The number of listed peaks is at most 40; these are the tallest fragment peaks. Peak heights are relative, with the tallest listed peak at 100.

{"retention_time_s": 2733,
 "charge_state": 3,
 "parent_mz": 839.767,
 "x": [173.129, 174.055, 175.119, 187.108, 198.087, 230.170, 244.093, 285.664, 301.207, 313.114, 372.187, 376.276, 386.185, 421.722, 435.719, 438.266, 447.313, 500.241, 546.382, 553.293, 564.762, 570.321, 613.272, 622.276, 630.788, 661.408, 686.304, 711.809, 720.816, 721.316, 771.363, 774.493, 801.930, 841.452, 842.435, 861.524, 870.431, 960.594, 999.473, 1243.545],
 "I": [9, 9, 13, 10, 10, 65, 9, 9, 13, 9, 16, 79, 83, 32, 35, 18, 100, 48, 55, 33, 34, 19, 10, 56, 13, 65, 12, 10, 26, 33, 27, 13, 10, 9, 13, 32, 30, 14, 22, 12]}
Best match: (tmt)-AHDW(diox)VEEDQSVVSIDVAK(tmt) (confidence 0.90)
Molecular formula: C104[13C]8H175N25[15N]2O38; Calculated monoisotopic mass: 2516.2800 Da; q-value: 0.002; Source protein: Protein Noxp20 (Fam114a1, Q9D281); Position in protein: 393-410; Organism: Mus musculus; Precursor neutral mass: 2516.279 Da
Annotation:
187.108 internal SV
230.170 tag ion
244.093 internal DQ
301.207 b1
376.276 y1
386.185 b4²⁺
435.719 b5²⁺
438.266 b2
447.313 y2
500.241 b6²⁺
546.382 y3
553.293 b3
564.762 b7²⁺
613.272 b8-H2O²⁺
622.276 b8²⁺
661.408 y4
686.304 b9²⁺
720.816 b10-H2O²⁺
721.316 b10-H2O²⁺ isotope
771.363 b4
774.493 y5
842.435 a5
861.524 y6
870.431 b5
960.594 y7
999.473 b6
1243.545 b8

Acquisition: Source species: Mus musculus. Conditions of this sample: strain: C57BL/6 background; material: tibialis anterior muscle; health: mixed: healthy and Duchenne muscular dystrophy models; multiplexed genotypes: wild type, mdx, mdx52 (3 mice each); fraction: IEF fraction 21. Proteolysis: trypsin. Acquisition: HCD on Q Exactive.